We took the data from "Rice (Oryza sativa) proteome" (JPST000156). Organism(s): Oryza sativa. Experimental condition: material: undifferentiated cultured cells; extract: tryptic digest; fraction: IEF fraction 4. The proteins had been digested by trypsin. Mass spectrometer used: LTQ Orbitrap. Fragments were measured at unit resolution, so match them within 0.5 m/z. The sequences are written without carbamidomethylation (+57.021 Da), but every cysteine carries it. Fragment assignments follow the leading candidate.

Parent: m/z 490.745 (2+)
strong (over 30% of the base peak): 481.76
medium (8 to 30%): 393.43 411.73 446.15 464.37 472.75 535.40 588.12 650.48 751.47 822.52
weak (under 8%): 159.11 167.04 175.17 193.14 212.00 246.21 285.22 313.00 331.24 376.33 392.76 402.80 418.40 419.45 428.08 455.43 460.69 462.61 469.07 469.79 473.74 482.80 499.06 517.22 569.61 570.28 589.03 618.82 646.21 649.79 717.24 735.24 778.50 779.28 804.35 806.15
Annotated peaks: y2 (246.21) | y3 (393.43) | y4 (464.37) | y5 (535.40) | y6 (650.48) | y7 (751.47) | y8 (822.52) | y8++ (411.73) | y9++ (455.43) | b2 (159.11) | b4 (331.24) | b5 (446.15) | b6 (517.22) | b7 (588.12) | b8 (735.24) | b7-H2O (570.28) | p-H2O++ (481.76) | b7 isotope (589.03)
Proposed peptide: ASATDAAFAR
Match probability: 0.99
Next best: nothing close
Mods: none | Calculated mass: 979.4723 Da | Explained intensity: 75% | Organism: Oryza sativa | Measured neutral mass: 979.475 Da | Residues whose order the peaks leave open: A9-R10